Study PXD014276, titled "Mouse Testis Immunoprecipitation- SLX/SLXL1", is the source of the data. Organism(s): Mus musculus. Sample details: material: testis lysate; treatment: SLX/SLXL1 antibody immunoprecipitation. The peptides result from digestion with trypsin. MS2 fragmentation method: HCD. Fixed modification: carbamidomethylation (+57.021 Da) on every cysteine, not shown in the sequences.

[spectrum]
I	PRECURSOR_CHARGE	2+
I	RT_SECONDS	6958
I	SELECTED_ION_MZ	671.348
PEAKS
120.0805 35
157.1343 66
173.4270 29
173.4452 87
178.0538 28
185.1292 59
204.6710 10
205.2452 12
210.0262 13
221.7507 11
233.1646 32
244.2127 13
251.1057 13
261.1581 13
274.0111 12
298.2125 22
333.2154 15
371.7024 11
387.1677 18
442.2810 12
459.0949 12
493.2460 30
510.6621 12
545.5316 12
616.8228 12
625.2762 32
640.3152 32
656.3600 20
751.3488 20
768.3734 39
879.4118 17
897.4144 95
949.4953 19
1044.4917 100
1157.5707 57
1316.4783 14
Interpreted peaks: 333.2154 (y3 +SVK), 493.2460 (y4 +C), 640.3152 (y5 +F), 768.3734 (y6 +Q), 897.4144 (y7 +E), 1044.4917 (y8 +F), 1157.5707 (y9 +L), 185.1292 (b2 +AL), 298.2125 (b3 +L), 751.3488 (y6-NH3), 879.4118 (y7-H2O), 157.1343 (a2), 120.0805 (imm. F)
ID: ALLFEQFCSVK, 0.99
PTMs: only the fixed ones
Share of listed intensity explained: 57%
Observed mass: 1340.681 Da
Residues the ladder does not order: A1-L2, S9-K11